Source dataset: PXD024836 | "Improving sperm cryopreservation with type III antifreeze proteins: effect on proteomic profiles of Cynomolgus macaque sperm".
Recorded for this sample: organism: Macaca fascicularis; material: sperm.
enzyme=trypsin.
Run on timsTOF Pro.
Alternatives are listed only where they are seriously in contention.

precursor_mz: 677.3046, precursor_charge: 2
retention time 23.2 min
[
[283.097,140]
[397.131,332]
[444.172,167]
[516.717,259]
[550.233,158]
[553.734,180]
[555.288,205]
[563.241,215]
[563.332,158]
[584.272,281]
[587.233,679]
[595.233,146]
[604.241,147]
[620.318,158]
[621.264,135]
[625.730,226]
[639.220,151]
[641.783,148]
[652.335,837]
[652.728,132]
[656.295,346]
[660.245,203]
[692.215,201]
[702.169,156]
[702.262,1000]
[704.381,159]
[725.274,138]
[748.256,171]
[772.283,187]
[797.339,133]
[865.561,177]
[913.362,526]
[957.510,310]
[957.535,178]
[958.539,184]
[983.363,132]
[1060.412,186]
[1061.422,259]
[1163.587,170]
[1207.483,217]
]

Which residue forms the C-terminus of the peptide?
That is lysine (K).

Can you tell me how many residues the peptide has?
Its length is 11 residues.

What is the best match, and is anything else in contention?
#1 ADREDDPNFFK (prob. 99%)

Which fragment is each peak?
555.288 (y4), 652.335 (y5), 584.272 (y9++), 641.783 (y10++), 587.233 (b5), 702.262 (b6), 913.362 (b8), 1060.412 (b9), 1207.483 (b10), 604.241 (b10++), 595.233 (b10-H2O++)

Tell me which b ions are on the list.
b5, b6, b8, b9 and b10.

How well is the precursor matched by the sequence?
Error -3.7 ppm vs. calculated m/z 677.3071.

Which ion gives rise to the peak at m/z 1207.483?
m/z 1207.483, ion b10, the first 10 residues (ADREDDPNFF), charge 1+.

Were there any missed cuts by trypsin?
1 left uncut: after R3.